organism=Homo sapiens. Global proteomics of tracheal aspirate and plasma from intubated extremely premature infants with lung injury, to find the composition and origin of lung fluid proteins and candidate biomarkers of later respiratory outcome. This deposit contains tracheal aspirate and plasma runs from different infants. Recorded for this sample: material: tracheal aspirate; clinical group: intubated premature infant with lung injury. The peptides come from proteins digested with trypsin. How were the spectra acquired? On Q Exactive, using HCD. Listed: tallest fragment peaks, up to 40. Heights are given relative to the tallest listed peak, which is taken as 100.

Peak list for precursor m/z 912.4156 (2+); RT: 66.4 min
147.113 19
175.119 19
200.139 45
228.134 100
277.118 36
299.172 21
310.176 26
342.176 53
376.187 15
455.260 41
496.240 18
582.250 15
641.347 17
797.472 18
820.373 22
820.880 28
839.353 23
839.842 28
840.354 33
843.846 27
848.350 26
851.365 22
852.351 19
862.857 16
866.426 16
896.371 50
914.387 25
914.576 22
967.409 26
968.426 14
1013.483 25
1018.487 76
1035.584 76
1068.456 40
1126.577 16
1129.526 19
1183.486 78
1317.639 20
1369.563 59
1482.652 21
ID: NLNLWDTAGQEEYDR
Assignment confidence: firm
Chemical formula: C78H114N22O29 | Error: +2.4 ppm | Matched intensity: 46% | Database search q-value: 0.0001 | From protein: Rho-related GTP-binding protein RhoG (RHOG, P84095) | Measured neutral mass: 1822.817 Da | Residues the ladder does not order: N1-L2, Q10-E11, E12-D14
Peak assignments: {"b2": 228.134, "y10": 1183.486, "y11": 1369.563, "b3": 342.176, "y7": 896.371, "a2": 200.139, "b4": 455.260, "y9": 1068.456, "y8": 967.409, "y6": 839.353, "y12": 1482.652, "y1": 175.119, "b5": 641.347, "y4": 582.250}